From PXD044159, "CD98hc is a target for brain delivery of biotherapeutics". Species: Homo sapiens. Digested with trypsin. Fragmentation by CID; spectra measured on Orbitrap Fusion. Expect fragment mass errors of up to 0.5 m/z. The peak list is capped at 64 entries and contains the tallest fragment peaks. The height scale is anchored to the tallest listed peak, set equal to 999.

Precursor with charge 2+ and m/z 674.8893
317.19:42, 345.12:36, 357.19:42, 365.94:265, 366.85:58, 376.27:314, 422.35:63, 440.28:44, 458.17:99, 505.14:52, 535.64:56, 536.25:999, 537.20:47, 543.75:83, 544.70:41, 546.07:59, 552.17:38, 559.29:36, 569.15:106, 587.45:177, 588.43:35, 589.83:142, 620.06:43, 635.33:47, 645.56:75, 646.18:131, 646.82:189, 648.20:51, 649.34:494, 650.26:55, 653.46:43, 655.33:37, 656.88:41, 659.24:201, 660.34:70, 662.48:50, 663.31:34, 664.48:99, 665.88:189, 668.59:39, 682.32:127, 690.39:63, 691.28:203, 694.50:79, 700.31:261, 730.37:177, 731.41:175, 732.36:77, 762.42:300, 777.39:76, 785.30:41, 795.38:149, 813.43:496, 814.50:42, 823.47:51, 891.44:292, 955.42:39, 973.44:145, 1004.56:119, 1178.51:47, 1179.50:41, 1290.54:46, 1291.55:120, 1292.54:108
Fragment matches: a(4) (317.19) | b(4) (345.12) | y(1) (376.27) | b(5)-H2O (440.28) | b(5) (458.17) | y(2) (536.25) | y(2) isotope (537.20) | b(6)-H2O (569.15) | y(3) (649.34) | y(3) isotope (650.26) | prec-H2O++ (665.88) | b(7)-H2O (682.32) | b(7) (700.31) | y(4) (762.42) | b(8)-H2O (795.38) | b(8) (813.43) | b(8) isotope (814.50) | y(5) (891.44) | b(9)-H2O (955.42) | b(9) (973.44) | y(6) (1004.56)
Candidate: SSGLLELIC[Carbamidomethyl]K[TMT6plex]
Assignment confidence: 99%
Theoretical neutral mass: 1347.7635 Da
Intensity explained: 55%
Bonds covered: 6 of 9
Protein match: Calcium homeostasis modulator protein 5 (CALHM5, Q8N5C1)
Protein positions: 134-143
Taxon: Homo sapiens
Neutral mass: 1347.764 Da
Order not fixed by the main ion series: S1-L4